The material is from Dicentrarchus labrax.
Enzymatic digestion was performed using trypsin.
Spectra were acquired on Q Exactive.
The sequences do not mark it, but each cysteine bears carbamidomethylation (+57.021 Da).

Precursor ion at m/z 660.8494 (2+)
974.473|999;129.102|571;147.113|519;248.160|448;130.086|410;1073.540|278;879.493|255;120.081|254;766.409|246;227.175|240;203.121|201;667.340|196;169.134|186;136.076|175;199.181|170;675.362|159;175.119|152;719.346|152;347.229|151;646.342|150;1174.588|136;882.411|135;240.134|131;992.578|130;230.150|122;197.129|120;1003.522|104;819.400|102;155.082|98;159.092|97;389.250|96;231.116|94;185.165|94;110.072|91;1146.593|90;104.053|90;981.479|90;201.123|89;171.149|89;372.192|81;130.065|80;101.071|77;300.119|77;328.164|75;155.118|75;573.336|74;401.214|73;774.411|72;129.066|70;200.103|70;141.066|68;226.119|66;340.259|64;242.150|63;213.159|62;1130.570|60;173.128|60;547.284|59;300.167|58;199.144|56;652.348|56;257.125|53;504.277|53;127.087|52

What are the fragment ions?
147.11: y1, 248.16: y2, 347.23: y3, 646.34: y6, 372.19: b3, 675.36: b5, 974.47: b8, 1073.54: b9, 1174.59: b10, 129.10: y1-H2O, 130.09: y1-NH3, 230.15: y2-H2O, 231.12: a2, 1146.59: a10, 173.13: internal VT-CO, 201.12: internal VT, 300.12: internal PSD, 101.07: imm Q, 120.08: imm F

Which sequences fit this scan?
[Gln->pyro-Glu]-QFLFRPSDVTK
Confidence: almost certain

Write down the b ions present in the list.
b3, b5, b8, b9 and b10.

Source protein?
E1 ubiquitin-activating enzyme (A0A8C4HKC1), residues 542 to 552; the same sequence is also encoded elsewhere (other genes: 8).